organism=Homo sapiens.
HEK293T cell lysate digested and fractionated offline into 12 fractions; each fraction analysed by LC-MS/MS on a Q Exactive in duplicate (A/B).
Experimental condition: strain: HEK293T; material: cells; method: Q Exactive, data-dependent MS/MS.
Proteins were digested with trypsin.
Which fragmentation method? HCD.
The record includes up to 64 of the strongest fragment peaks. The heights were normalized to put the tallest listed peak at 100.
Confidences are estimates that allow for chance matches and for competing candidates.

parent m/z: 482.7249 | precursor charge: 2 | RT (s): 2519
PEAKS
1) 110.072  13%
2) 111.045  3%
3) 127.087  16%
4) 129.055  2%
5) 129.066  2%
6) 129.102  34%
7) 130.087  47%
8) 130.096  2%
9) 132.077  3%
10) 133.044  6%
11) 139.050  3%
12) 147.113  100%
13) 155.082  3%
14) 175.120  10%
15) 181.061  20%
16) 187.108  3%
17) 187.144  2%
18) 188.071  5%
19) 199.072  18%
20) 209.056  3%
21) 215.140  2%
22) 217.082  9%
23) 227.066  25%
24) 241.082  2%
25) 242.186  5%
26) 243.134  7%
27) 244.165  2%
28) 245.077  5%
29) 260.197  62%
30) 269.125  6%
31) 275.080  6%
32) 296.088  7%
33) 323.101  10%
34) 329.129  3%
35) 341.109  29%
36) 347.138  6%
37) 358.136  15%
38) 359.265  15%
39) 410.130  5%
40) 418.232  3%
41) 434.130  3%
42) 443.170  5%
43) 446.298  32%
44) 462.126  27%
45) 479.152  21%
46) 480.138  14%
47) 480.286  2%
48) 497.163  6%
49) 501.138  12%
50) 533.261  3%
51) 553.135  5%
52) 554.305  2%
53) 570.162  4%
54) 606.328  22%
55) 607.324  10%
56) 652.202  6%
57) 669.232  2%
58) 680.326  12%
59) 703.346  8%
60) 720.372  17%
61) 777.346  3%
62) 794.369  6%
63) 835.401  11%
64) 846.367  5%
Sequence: EDNC[Carbamidomethyl]SVLK
How sure: almost certain
Other contenders: none
Chemical formula: C38H65N11O16S; Monoisotopic mass: 963.4331 Da; Source protein: Golgin subfamily B member 1 (GOLGB1, Q14789); Protein positions: 2230-2237; Organism: Homo sapiens; Measured neutral mass: 963.435 Da
Assignments: 129.102: y1-H2O, 130.087: y1-NH3, 133.044: imm C(cam), 147.113: y1, 187.108: int. SV, 215.140: y4-NH3++, 217.082: a2, 227.066: b2-H2O, 242.186: y2-H2O, 245.077: b2, 260.197: y2, 275.080: int. NC[Carbamidomethyl], 329.129: int. C[Carbamidomethyl]SV-H2O, 341.109: b3-H2O, 347.138: int. C[Carbamidomethyl]SV, 359.265: y3, 446.298: y4, 501.138: b4-H2O, 606.328: y5, 703.346: y6-NH3, 720.372: y6, 835.401: y7